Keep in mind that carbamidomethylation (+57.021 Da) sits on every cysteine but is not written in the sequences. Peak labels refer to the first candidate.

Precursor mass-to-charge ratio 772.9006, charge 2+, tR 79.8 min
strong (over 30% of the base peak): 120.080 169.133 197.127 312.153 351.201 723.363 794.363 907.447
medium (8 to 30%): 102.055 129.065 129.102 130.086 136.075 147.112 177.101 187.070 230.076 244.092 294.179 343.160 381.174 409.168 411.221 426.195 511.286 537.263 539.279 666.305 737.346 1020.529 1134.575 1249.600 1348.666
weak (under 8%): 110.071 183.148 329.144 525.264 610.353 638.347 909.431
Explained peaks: y1 = 147.112, y2 = 294.179, y3 = 351.201, y5 = 537.263, y6 = 666.305, y7 = 737.346, y8 = 794.363, y9 = 907.447, y10 = 1020.529, y11 = 1134.575, y12 = 1249.600, y13 = 1348.666, y14^2+ = 723.363, b2 = 197.127, b4 = 411.221, b5 = 525.264, b6 = 638.347, y1-18 = 129.102, y1-17 = 130.086, a2 = 169.133, a6 = 610.353, GA internal = 129.065, EG internal = 187.070, DN internal = 230.076, GEG internal = 244.092, PVD internal = 312.153, VDN internal = 329.144, DNL internal = 343.160, PVDN internal = 426.195, PVDNL internal = 539.279, imm(E) = 102.055, imm(F) = 120.080
ID: VPVDNLLGAEGEGFK - firm
Formula: C69H109N17O23 | Monoisotopic mass: 1543.7882 Da | Matched intensity: 91% | Backbone bonds with an ion: 13 of 14 | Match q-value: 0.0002 | Source protein: Very long-chain specific acyl-CoA dehydrogenase, mitochondrial (Bma-acdh-12, A0A4E9FBV0) | Measured neutral mass: 1543.787 Da

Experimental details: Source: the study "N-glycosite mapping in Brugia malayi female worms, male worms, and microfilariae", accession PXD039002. The sample was obtained from Brugia malayi. Digestion: trypsin. These are HCD spectra acquired on Q Exactive.